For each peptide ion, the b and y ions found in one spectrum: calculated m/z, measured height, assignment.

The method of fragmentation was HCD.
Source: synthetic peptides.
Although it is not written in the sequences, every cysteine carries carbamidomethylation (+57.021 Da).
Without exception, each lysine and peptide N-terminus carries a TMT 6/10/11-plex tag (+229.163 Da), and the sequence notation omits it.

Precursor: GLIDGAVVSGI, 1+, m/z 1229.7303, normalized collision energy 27
287.192 ... 2 "b1"
400.276 ... 10 "b2"
513.360 ... 24 "b3"
628.387 ... 98 "b4"
685.408 ... 10 "b5"
756.445 ... 46 "b6"
830.462 ... 1 "y9"
855.514 ... 89 "b7"
954.582 ... 100 "b8"
1041.614 ... 39 "b9"
1098.636 ... 13 "b10"

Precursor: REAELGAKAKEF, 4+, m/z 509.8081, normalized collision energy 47
166.086 ... 37 "y1"
193.639 ... 60 "b1++"
258.161 ... 41 "b2++"
358.200 ... 90 "b4++"
386.271 ... 92 "b1"
443.253 ... 68 "b6++"
515.314 ... 34 "b2"
576.363 ... 59 "y6++"
586.351 ... 34 "b3"
604.874 ... 64 "y7++"
652.387 ... 69 "y3"
657.401 ... 60 "b8++"
692.919 ... 42 "b9++"
715.394 ... 90 "b4"
723.424 ... 100 "y4"
885.499 ... 51 "b6"
956.536 ... 69 "b7"

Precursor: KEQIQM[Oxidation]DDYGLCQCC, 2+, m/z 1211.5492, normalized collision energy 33
179.048 ... 50 "y1"
339.079 ... 100 "y2"
467.138 ... 29 "y3"
587.428 ... 34 "b1"
627.168 ... 44 "y4"
674.371 ... 25 "b7++"
716.471 ... 25 "b2"
731.884 ... 54 "b8++"
740.252 ... 8 "y5"
797.274 ... 15 "y6"
813.416 ... 22 "b9++"
841.927 ... 57 "b10++"
844.529 ... 42 "b3"
898.469 ... 32 "b11++"
957.613 ... 44 "b4"
960.337 ... 12 "y7"
978.484 ... 20 "b12++"
1042.513 ... 18 "b13++"
1085.672 ... 35 "b5"
1122.529 ... 11 "b14++"
1232.707 ... 8 "b6"
1347.734 ... 12 "b7"
1462.761 ... 21 "b8"

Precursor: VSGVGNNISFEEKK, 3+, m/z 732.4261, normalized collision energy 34
329.239 ... 100 "b1"
367.270 ... 53 "y2++"
376.276 ... 61 "y1"
416.271 ... 37 "b2"
431.792 ... 52 "y3++"
473.292 ... 41 "b3"
496.313 ... 22 "y4++"
569.847 ... 29 "y5++"
572.361 ... 67 "b4"
613.363 ... 53 "y6++"
629.382 ... 25 "b5"
669.905 ... 20 "y7++"
726.927 ... 14 "y8++"
743.425 ... 48 "b6"
783.948 ... 10 "y9++"
812.459 ... 42 "y10++"
857.468 ... 65 "b7"
861.993 ... 10 "y11++"
862.576 ... 17 "y3"
890.504 ... 23 "y12++"
910.501 ... 13 "b13++"
934.020 ... 59 "y13++"
970.552 ... 15 "b8"
991.619 ... 20 "y4"
1057.584 ... 9 "b9"
1138.687 ... 17 "y5"
1225.719 ... 37 "y6"
1333.695 ... 6 "b11"
1462.738 ... 3 "b12"

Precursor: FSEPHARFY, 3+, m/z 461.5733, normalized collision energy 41
182.081 ... 41 "y1"
329.150 ... 14 "y2"
347.177 ... 23 "y5++"
377.239 ... 65 "b1"
395.703 ... 3 "y6++"
464.271 ... 100 "b2"
485.251 ... 11 "y3"
556.288 ... 85 "y4"
593.313 ... 81 "b3"
690.366 ... 11 "b4"
693.347 ... 51 "y5"
790.399 ... 18 "y6"
827.425 ... 1 "b5"
898.462 ... 1 "b6"
1006.474 ... 2 "y8"

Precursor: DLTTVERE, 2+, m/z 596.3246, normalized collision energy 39
148.060 ... 19 "y1"
304.162 ... 76 "y2"
345.197 ... 100 "b1"
433.204 ... 8 "y3"
458.281 ... 30 "b2"
522.798 ... 26 "b7++"
559.329 ... 35 "b3"
633.320 ... 7 "y5"
660.377 ... 59 "b4"
734.368 ... 12 "y6"
759.445 ... 22 "b5"
847.452 ... 41 "y7"
888.488 ... 18 "b6"

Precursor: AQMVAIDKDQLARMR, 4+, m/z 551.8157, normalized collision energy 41
175.119 ... 39 "y1"
231.634 ... 1 "y3++"
267.152 ... 2 "y4++"
301.207 ... 24 "b1"
306.159 ... 11 "y2"
323.694 ... 4 "y5++"
387.724 ... 71 "y6++"
416.247 ... 27 "y8+++"
429.266 ... 100 "b2"
445.237 ... 9 "y7++"
454.589 ... 2 "y9+++"
462.261 ... 2 "y3"
492.284 ... 3 "y10+++"
515.963 ... 5 "y11+++"
533.298 ... 8 "y4"
548.985 ... 4 "y12+++"
560.306 ... 72 "b3"
592.666 ... 2 "y13+++"
623.866 ... 15 "y8++"
633.701 ... 4 "b13+++"
635.352 ... 3 "y14+++"
646.382 ... 3 "y5"
658.394 ... 4 "b8++"
659.375 ... 34 "b4"
677.381 ... 8 "b14+++"
681.380 ... 5 "y9++"
715.908 ... 22 "b9++"
730.412 ... 25 "b5"
737.922 ... 7 "y10++"
773.440 ... 18 "y11++"
774.440 ... 13 "y6"
779.937 ... 3 "b10++"
822.974 ... 8 "y12++"
843.496 ... 4 "b6"
888.495 ... 4 "y13++"
889.467 ... 3 "y7"
958.523 ... 8 "b7"